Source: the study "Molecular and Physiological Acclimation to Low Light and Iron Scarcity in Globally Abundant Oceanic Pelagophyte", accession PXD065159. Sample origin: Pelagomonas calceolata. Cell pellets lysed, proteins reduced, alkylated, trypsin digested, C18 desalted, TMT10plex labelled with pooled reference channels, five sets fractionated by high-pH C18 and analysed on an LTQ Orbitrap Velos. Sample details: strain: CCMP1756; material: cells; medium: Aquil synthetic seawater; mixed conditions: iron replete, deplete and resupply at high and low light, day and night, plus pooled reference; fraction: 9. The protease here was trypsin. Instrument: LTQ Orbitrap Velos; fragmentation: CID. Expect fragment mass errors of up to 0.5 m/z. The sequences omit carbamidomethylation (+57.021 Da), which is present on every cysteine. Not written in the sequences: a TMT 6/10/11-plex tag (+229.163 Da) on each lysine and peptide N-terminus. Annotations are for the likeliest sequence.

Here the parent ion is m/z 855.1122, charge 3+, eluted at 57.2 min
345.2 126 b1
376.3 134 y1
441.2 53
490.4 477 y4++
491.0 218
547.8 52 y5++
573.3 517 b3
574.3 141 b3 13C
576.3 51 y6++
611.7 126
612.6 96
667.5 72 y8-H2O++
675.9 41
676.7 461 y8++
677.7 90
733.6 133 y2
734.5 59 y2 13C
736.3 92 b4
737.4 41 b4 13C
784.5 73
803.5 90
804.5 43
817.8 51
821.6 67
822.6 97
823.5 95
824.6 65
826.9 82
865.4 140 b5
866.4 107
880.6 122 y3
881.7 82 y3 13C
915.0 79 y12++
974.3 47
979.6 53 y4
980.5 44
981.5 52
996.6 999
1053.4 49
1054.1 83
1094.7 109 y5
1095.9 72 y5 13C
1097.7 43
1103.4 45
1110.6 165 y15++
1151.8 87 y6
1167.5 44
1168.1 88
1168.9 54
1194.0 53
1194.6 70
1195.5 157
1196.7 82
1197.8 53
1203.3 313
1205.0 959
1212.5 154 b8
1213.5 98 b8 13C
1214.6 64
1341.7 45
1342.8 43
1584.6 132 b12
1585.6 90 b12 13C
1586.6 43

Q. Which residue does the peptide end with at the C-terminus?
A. Lysine, written K.

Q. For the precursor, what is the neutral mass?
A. 2562.315 Da, from (m/z − 1.00728) × 3.

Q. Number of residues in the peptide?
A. Peptide length = 16 residues.

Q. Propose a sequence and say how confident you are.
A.
* DLDYEMTDEAGDVFKK | confident, 99%

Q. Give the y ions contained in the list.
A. y1, y2, y3, y4, y5, y6, y8, y12 and y15.

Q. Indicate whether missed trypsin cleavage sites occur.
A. The sequence shows 1: after K15.